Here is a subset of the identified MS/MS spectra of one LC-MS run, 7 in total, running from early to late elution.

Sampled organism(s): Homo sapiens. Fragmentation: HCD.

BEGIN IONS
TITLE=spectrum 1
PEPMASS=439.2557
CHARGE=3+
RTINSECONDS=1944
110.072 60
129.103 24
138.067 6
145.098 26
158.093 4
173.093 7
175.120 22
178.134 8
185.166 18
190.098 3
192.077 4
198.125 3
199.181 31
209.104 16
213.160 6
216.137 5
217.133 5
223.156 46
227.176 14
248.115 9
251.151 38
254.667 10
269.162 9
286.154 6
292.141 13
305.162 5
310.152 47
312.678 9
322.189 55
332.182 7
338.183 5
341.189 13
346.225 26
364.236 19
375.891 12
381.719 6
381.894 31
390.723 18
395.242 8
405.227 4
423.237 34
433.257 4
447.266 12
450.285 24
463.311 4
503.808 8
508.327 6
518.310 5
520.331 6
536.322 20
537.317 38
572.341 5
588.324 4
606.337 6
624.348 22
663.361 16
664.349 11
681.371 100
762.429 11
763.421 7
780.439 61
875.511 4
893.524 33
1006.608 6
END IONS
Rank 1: TAHIIVGSSKFR (99%)
Molecular formula: C59H98N18O16
Protein match: Phosphatidylinositol-3-phosphate phosphatase MTMR7 (MTMR7, Q9Y216)
Matched peaks:
| m/z | ion |
|---|---|
| 110.072 | imm. H |
| 145.098 | a2 |
| 158.093 | y1-17 |
| 173.093 | b2 |
| 175.120 | y1 |
| 185.166 | int IV-28 |
| 198.125 | int SK-18 |
| 199.181 | int II-28 |
| 209.104 | int AH |
| 213.160 | int IV |
| 216.137 | int SK |
| 217.133 | y3-17^2 |
| 223.156 | int HI-28 |
| 227.176 | int II |
| 251.151 | int HI |
| 269.162 | y4^2 |
| 292.141 | b3-18 |
| 305.162 | y2-17 |
| 310.152 | b3 |
| 312.678 | y5^2 |
| 322.189 | y2 |
| 332.182 | y6-18^2 |
| 341.189 | y6^2 |
| 364.236 | int HII |
| 381.719 | y7-18^2 |
| 381.894 | y10^3 |
| 390.723 | y7^2 |
| 395.242 | a4 |
| 405.227 | b4-18 |
| 423.237 | b4 |
| 433.257 | parent-18^3 |
| 447.266 | y8^2 |
| 450.285 | y3 |
| 503.808 | y9^2 |
| 508.327 | a5 |
| 518.310 | b5-18 |
| 536.322 | b5 |
| 537.317 | y4 |
| 572.341 | y10^2 |
| 606.337 | y5-18 |
| 624.348 | y5 |
| 663.361 | y6-18 |
| 664.349 | y6-17 |
| 681.371 | y6 |
| 762.429 | y7-18 |
| 780.439 | y7 |
| 875.511 | y8-18 |
| 893.524 | y8 |
| 1006.608 | y9 |

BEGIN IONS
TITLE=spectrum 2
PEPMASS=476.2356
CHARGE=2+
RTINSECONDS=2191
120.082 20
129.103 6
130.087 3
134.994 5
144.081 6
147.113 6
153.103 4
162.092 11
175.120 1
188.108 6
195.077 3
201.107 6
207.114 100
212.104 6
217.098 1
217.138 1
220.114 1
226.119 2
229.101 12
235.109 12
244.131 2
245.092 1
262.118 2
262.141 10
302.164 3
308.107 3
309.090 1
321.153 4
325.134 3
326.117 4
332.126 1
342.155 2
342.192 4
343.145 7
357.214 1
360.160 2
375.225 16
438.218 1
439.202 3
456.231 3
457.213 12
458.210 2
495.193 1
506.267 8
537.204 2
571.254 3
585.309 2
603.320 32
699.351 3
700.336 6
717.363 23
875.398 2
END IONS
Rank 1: SFNPMLDK (99%)
Molecular formula: C42H66N10O13S
Protein match: Phosphatidylinositol-3-phosphate phosphatase MTMR7 (MTMR7, Q9Y216)
Matched peaks:
| m/z | ion |
|---|---|
| 120.082 | imm. F |
| 129.103 | y1-18 |
| 130.087 | y1-17 |
| 147.113 | y1 |
| 201.107 | int PM-28 |
| 207.114 | a2 |
| 212.104 | int NP |
| 217.098 | b2-18 |
| 229.101 | int PM |
| 235.109 | b2 |
| 244.131 | y2-18 |
| 262.118 | int FN |
| 262.141 | y2 |
| 302.164 | y5^2 |
| 332.126 | b3-17 |
| 343.145 | int NPM |
| 357.214 | y3-18 |
| 360.160 | int MLD |
| 375.225 | y3 |
| 456.231 | int NPML |
| 457.213 | int PMLD |
| 506.267 | y4 |
| 585.309 | y5-18 |
| 603.320 | y5 |
| 699.351 | y6-18 |
| 700.336 | y6-17 |
| 717.363 | y6 |

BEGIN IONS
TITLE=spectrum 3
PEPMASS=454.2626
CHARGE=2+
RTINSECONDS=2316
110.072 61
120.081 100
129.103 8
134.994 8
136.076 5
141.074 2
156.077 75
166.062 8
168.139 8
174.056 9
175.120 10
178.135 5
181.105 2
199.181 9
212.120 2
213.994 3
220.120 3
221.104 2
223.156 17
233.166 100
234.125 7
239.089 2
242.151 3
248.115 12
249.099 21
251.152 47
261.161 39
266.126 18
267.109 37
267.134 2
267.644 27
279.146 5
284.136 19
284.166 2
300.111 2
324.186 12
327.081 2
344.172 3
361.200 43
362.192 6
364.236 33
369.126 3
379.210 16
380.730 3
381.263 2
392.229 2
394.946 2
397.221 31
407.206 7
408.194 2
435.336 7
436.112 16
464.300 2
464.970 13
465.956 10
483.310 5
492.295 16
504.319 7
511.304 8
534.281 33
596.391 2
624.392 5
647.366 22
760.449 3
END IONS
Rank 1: FLIHIQH (99%)
Molecular formula: C44H66N12O9
Protein match: Phosphatidylinositol-3-phosphate phosphatase MTMR7 (MTMR7, Q9Y216)
Matched peaks:
| m/z | ion |
|---|---|
| 110.072 | imm. H |
| 120.081 | imm. F |
| 156.077 | y1 |
| 223.156 | int IH-28 |
| 233.166 | a2 |
| 242.151 | int IQ |
| 251.152 | int IH |
| 261.161 | b2 |
| 266.126 | y2-18 |
| 267.109 | y2-17 |
| 267.644 | y4^2 |
| 284.136 | y2 |
| 324.186 | y5^2 |
| 364.236 | int LIH |
| 379.210 | y3-18 |
| 380.730 | y6^2 |
| 397.221 | y3 |
| 483.310 | a4 |
| 492.295 | int IHIQ |
| 511.304 | b4 |
| 534.281 | y4 |
| 596.391 | a5 |
| 624.392 | b5 |
| 647.366 | y5 |
| 760.449 | y6 |

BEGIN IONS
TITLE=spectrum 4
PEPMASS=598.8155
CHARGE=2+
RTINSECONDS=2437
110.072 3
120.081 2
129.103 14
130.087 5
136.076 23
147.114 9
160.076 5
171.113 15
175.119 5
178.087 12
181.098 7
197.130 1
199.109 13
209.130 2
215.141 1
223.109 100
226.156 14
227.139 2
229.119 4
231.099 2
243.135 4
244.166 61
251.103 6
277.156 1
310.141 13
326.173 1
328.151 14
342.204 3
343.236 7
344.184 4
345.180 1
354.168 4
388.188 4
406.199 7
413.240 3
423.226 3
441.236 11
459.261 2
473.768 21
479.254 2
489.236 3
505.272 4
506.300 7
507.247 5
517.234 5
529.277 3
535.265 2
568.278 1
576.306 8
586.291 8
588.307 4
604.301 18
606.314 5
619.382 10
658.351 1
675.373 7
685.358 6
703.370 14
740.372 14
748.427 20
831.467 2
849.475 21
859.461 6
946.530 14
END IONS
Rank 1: SYPTELYVPK (99%)
Molecular formula: C57H85N11O17
Protein match: Phosphatidylinositol-3-phosphate phosphatase MTMR7 (MTMR7, Q9Y216)
Matched peaks:
| m/z | ion |
|---|---|
| 129.103 | y1-18 |
| 130.087 | y1-17 |
| 136.076 | imm. Y |
| 147.114 | y1 |
| 171.113 | int PT-28 |
| 181.098 | int PT-18 |
| 197.130 | int VP |
| 199.109 | int PT |
| 215.141 | int EL-28 |
| 223.109 | a2 |
| 226.156 | y2-18 |
| 227.139 | y2-17 |
| 231.099 | int TE |
| 243.135 | int EL |
| 244.166 | y2 |
| 251.103 | b2 |
| 277.156 | int LY |
| 310.141 | int PTE-18 |
| 326.173 | int TEL-18 |
| 328.151 | int PTE |
| 343.236 | y3 |
| 344.184 | int TEL |
| 388.188 | int ELY-18 |
| 406.199 | int ELY |
| 441.236 | int PTEL |
| 473.768 | y8^2 |
| 506.300 | y4 |
| 507.247 | int TELY |
| 604.301 | int PTELY |
| 619.382 | y5 |
| 703.370 | int PTELYV |
| 748.427 | y6 |
| 831.467 | y7-18 |
| 849.475 | y7 |
| 946.530 | y8 |

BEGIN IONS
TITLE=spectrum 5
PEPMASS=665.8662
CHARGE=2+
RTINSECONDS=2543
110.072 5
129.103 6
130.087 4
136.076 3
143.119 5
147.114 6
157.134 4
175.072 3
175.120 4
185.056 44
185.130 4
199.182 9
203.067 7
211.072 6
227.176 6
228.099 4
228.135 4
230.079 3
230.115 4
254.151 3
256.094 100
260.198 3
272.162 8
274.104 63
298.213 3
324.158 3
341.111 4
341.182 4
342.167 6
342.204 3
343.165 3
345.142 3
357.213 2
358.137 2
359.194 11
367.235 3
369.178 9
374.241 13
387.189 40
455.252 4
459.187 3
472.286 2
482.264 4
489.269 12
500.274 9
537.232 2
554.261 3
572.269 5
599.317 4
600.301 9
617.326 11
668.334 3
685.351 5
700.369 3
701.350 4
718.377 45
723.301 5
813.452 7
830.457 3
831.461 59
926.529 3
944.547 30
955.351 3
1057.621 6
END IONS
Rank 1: DSALILTQDNLK (99%)
Molecular formula: C57H99N15O21
Protein match: Phosphatidylinositol-3-phosphate phosphatase MTMR7 (MTMR7, Q9Y216)
Matched peaks:
| m/z | ion |
|---|---|
| 129.103 | y1-18 |
| 130.087 | y1-17 |
| 147.114 | y1 |
| 157.134 | int AL-28 |
| 175.072 | a2 |
| 185.056 | b2-18 |
| 185.130 | int AL |
| 199.182 | int LI-28 |
| 203.067 | b2 |
| 227.176 | int LI |
| 228.135 | int NL |
| 230.079 | int DN |
| 230.115 | int TQ |
| 254.151 | int SAL-18 |
| 256.094 | b3-18 |
| 260.198 | y2 |
| 272.162 | int SAL |
| 274.104 | b3 |
| 298.213 | int ALI |
| 343.165 | int DNL |
| 345.142 | int TQD |
| 357.213 | y3-17 |
| 358.137 | int QDN |
| 359.194 | a4 |
| 369.178 | b4-18 |
| 374.241 | y3 |
| 387.189 | b4 |
| 459.187 | int TQDN |
| 482.264 | b5-18 |
| 489.269 | y4 |
| 500.274 | b5 |
| 599.317 | y5-18 |
| 600.301 | y5-17 |
| 617.326 | y5 |
| 700.369 | y6-18 |
| 701.350 | y6-17 |
| 718.377 | y6 |
| 813.452 | y7-18 |
| 831.461 | y7 |
| 926.529 | y8-18 |
| 944.547 | y8 |
| 1057.621 | y9 |

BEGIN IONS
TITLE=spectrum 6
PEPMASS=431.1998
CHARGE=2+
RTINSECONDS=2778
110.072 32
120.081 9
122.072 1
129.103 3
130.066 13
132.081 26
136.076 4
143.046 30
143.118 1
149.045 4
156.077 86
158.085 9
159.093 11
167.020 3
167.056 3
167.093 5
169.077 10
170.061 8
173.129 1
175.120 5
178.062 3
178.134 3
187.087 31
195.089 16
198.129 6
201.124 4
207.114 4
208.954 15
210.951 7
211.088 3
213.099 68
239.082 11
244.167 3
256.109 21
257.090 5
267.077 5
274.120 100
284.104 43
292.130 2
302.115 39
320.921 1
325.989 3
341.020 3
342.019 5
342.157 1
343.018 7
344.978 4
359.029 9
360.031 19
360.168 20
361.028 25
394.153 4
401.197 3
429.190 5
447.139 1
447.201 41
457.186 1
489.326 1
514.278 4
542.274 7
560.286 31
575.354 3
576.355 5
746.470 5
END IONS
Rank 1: DWISFGH (99%)
Molecular formula: C41H52N10O11
Matched peaks:
| m/z | ion |
|---|---|
| 110.072 | imm. H |
| 120.081 | imm. F |
| 156.077 | y1 |
| 159.093 | imm. W |
| 173.129 | int IS-28 |
| 195.089 | y2-18 |
| 201.124 | int IS |
| 213.099 | y2 |
| 274.120 | a2 |
| 284.104 | b2-18 |
| 292.130 | int SFG |
| 302.115 | b2 |
| 342.157 | y3-18 |
| 360.168 | y3 |
| 429.190 | y4-18 |
| 447.201 | y4 |
| 542.274 | y5-18 |
| 560.286 | y5 |

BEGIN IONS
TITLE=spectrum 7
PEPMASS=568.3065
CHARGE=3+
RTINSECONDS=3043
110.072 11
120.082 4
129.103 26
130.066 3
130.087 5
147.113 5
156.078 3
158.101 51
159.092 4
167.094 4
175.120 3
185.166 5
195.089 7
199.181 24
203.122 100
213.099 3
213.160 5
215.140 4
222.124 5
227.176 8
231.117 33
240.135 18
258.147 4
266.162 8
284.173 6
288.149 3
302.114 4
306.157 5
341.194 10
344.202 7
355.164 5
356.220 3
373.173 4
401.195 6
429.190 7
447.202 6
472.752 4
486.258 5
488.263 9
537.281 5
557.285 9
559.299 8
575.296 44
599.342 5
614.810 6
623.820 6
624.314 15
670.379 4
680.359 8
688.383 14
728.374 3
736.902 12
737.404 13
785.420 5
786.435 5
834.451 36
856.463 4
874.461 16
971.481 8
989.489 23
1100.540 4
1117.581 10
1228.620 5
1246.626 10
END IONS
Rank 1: MVLIEKDWISFGHK (99%)
Molecular formula: C80H123N19O20S
Matched peaks:
| m/z | ion |
|---|---|
| 110.072 | imm. H |
| 120.082 | imm. F |
| 129.103 | y1-18 |
| 130.087 | y1-17 |
| 147.113 | y1 |
| 159.092 | imm. W |
| 167.094 | int GH-28 |
| 185.166 | int VL-28 |
| 195.089 | int GH |
| 199.181 | int LI-28 |
| 203.122 | a2 |
| 213.160 | int VL |
| 227.176 | int LI |
| 231.117 | b2 |
| 240.135 | int EK-18 |
| 258.147 | int EK |
| 266.162 | y2-18 |
| 284.173 | y2 |
| 288.149 | y5^2 |
| 302.114 | int DW |
| 341.194 | y3 |
| 344.202 | b3 |
| 355.164 | int EKD-18 |
| 356.220 | int LIE |
| 373.173 | int EKD |
| 429.190 | int SFGH |
| 486.258 | int IEKD |
| 488.263 | y4 |
| 557.285 | y5-18 |
| 559.299 | y9^2 |
| 575.296 | y5 |
| 614.810 | y10-18^2 |
| 623.820 | y10^2 |
| 680.359 | y11^2 |
| 688.383 | y6 |
| 736.902 | y12^2 |
| 737.404 | y12^2 13C |
| 786.435 | y13^2 |
| 874.461 | y7 |
| 971.481 | y8-18 |
| 989.489 | y8 |
| 1117.581 | y9 |
| 1228.620 | y10-18 |
| 1246.626 | y10 |